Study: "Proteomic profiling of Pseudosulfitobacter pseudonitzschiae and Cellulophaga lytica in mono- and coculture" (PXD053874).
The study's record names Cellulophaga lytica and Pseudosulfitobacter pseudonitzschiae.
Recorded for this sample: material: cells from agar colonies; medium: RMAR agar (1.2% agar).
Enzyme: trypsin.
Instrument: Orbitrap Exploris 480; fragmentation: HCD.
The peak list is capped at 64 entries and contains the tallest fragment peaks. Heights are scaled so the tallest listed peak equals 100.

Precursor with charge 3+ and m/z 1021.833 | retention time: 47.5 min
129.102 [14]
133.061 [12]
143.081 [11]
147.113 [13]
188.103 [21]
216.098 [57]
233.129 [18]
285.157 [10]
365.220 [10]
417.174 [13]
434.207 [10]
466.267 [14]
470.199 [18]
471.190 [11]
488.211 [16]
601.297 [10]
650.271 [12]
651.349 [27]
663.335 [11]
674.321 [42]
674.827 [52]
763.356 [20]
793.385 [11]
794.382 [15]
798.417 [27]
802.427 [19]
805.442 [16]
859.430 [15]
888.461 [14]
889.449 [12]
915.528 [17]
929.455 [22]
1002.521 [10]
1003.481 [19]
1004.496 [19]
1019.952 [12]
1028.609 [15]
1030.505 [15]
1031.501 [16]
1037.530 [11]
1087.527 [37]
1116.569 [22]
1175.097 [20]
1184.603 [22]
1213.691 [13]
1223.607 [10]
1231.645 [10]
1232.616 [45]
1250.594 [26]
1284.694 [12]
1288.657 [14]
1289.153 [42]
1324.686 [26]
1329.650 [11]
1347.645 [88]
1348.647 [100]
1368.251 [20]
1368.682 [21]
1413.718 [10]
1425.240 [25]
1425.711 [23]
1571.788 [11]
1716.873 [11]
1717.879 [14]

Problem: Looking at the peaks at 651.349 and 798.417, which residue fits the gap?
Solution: For a gap of 147.068, the match is phenylalanine (F), with residue mass 147.068.

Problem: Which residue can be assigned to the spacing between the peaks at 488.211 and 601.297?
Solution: Observed 113.086, residue mass 113.084, matched to leucine or isoleucine (L/I).

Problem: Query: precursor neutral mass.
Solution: Computed: 3062.477 Da. Method: (m/z − 1.00728) × 3.

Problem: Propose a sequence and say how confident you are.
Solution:
#1 NTNSAIDIFRVEENLPYGTMFGQTFAK, very high, 99%

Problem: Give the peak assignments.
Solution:
147.113: y1
365.220: y3
466.267: y4
651.349: y6
798.417: y7
929.455: y8
1030.505: y9
1087.527: y10
1250.594: y11
1347.645: y12
674.321: y12²⁺
1288.657: y22²⁺
216.098: b2
417.174: b4
488.211: b5
601.297: b6
1231.645: b11
1716.873: b15
129.102: y1-H2O
470.199: b5-H2O
471.190: b5-NH3
793.385: b14-H2O²⁺
188.103: a2
434.207: internal FGQT
674.827: y12²⁺ 13C
1031.501: y9 13C
1348.647: y12 13C
1717.879: b15 13C
Likely co-fragmented peptide: VANSTSAEVFNFLESVSNK, charge 2, m/z 1022.01; its peaks: b3 285.157, y6 663.335, y9 1037.530, y10 1184.603